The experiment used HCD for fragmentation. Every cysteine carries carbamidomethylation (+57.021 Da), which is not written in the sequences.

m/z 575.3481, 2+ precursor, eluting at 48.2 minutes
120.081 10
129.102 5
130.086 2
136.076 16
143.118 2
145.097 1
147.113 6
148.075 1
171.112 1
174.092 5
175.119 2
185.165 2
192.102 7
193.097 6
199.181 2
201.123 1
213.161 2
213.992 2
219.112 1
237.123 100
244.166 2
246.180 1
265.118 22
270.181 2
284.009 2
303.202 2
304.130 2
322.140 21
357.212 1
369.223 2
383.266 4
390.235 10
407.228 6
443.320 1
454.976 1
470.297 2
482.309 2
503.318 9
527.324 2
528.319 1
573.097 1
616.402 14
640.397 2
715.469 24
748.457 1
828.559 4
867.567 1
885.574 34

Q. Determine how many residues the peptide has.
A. Residues: 11.

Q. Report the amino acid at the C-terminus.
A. K, lysine.

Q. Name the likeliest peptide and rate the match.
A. TYGIVLLSGVK
Match probability: 99%
Could also be: nothing close

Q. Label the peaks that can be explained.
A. 147.113 [y1], 246.180 [y2], 303.202 [y3], 390.235 [y4], 503.318 [y5], 616.402 [y6], 715.469 [y7], 828.559 [y8], 885.574 [y9], 265.118 [b2], 322.140 [b3], 129.102 [y1-H2O], 130.086 [y1-NH3], 867.567 [y9-H2O], 304.130 [b3-H2O], 237.123 [a2], 143.118 [int. GI-CO], 171.112 [int. GI], 185.165 [int. IV-CO], 201.123 [int. LS], 213.161 [int. IV], 270.181 [int. GIV], 357.212 [int. LSGV], 383.266 [int. GIVL], 136.076 [imm(Y)]